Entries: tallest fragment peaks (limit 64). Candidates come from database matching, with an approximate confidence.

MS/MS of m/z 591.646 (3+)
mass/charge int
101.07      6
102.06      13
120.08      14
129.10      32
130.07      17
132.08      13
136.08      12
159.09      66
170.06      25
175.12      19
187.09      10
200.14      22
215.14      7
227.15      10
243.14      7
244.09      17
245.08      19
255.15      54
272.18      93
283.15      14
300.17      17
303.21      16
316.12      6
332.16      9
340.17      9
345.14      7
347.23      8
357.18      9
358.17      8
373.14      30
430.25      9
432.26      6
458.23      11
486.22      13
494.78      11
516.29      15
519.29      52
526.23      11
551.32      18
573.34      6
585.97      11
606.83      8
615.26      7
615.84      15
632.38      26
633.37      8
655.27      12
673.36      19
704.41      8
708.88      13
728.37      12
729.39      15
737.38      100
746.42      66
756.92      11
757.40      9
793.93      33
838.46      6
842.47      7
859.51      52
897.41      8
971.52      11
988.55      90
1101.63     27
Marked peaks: y1 +R = 175.12; y2 +K = 303.21; y3 +E = 432.26; y4 +S = 519.29; y5 +I = 632.38; y6 +N = 746.42; y7 +L = 859.51; y7++ = 430.25; y8 +E = 988.55; y8++ = 494.78; y9 +I = 1101.63; y9++ = 551.32; y10++ +E = 615.84; y11++ +D = 673.36; y12++ +A = 708.88; y13++ +G = 737.38; y14++ +L = 793.93; b2 +WL = 300.17; y6-NH3 = 729.39; y7-NH3 = 842.47; y8-NH3 = 971.52; y10-H2O++ = 606.83; a2 = 272.18; parent-NH3+++ = 585.97; int(EI-CO) = 215.14; int(EI) = 243.14; int(GAD) = 244.09; int(DE) = 245.08; int(ADE) = 316.12; int(ELN) = 357.18; int(DEI) = 358.17; int(GADE) = 373.14; imm(E) = 102.06; imm(W) = 159.09
What it could be:
#1 WLGADEIELNISEKR, probability 0.99
Mods: none
Formula: C78H125N21O26
Intensity explained: 70%
Bond coverage: 14 of 14
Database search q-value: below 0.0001
Protein: Beta sliding clamp (dnaN, Q72G58)
Residues: 210-224
Species: Nitratidesulfovibrio vulgaris
Residues the ladder does not order: none

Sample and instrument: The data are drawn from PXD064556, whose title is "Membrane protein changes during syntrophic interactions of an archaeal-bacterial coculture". The study covers Nitratidesulfovibrio vulgaris str. Hildenborough and Methanococcus maripaludis S2. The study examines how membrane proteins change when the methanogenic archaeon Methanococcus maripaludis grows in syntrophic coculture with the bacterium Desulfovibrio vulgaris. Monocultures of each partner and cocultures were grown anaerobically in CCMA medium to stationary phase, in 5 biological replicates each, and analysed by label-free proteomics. Sample conditions: material: whole cells; medium: CCMA medium, anaerobic, 37 °C; time: stationary phase. Cleavage enzyme: trypsin. MS2 spectra: HCD, acquired on Orbitrap Exploris 480.